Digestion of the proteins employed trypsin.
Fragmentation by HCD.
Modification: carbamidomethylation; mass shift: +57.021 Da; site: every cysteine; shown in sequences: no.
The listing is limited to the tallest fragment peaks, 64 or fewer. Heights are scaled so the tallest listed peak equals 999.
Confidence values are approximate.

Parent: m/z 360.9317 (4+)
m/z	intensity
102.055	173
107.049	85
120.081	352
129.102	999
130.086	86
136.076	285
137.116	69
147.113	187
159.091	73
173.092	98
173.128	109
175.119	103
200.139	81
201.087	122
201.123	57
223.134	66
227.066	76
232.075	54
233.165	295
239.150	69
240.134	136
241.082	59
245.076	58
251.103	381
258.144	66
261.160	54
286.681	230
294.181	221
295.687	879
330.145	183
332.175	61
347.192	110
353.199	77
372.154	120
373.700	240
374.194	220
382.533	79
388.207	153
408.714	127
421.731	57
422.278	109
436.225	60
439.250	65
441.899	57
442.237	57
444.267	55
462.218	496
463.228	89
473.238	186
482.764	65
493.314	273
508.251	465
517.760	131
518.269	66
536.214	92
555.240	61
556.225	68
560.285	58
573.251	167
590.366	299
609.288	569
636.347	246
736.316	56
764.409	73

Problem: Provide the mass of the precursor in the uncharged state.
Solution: 1439.698 Da, the result of (m/z minus 1.00728) times 4.

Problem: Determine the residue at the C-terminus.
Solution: Residue: lysine (K).

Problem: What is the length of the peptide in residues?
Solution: It has 12 residues.

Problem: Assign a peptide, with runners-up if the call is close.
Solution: DYKAEEDPAKFK
Estimated probability: 0.99

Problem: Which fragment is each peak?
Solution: y1 (147.113); y2 (294.181); y3 (422.278); y4 (493.314); y5 (590.366); y5(2+) (295.687); y6(2+) (353.199); y9(2+) (517.760); y10(3+) (388.207); y11(4+) (332.175); b6 (736.316); y1-H2O (129.102); y1-NH3 (130.086); y7-H2O(2+) (408.714); y8-H2O(2+) (473.238); a2 (251.103); Imm-E (102.055); Imm-F (120.081); Imm-Y (136.076)